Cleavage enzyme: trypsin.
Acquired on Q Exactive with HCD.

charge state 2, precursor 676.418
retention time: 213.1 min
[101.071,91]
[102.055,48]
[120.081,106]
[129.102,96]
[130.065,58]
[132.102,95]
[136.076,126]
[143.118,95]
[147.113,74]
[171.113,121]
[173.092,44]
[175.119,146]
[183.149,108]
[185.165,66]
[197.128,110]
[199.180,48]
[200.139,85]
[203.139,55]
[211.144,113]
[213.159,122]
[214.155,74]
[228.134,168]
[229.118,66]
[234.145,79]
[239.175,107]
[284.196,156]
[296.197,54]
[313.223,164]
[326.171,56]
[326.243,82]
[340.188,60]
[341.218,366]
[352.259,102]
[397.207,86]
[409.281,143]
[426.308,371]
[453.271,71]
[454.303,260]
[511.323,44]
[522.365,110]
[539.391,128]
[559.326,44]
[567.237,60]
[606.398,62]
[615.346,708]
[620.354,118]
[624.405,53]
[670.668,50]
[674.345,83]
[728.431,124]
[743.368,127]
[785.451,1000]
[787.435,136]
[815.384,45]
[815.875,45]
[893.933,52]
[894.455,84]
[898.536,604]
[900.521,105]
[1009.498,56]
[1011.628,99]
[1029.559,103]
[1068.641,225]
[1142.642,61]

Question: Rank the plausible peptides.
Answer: {"LGLGLLGIPTLER": 0.99}

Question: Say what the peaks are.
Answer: 102.055 (imm(E)); 143.118 (a2); 171.113 (b2); 175.119 (y1); 183.149 (internal IP-CO); 211.144 (internal IP); 228.134 (internal GLG); 284.196 (b3); 313.223 (a4); 341.218 (b4); 426.308 (a5); 454.303 (b5); 606.398 (b7-H2O); 615.346 (y5); 624.405 (b7); 728.431 (y6); 785.451 (y7); 898.536 (y8); 1011.628 (y9); 1068.641 (y10)

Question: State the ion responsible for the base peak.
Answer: The ion observed at m/z 785.451 is y7. It represents the last 7 residues (GIPTLER), charge 1+.

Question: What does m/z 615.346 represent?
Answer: Peak at m/z 615.346, assigned y5: the last 5 residues (PTLER), charge 1+.

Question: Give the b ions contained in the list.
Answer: b2, b3, b4, b5 and b7.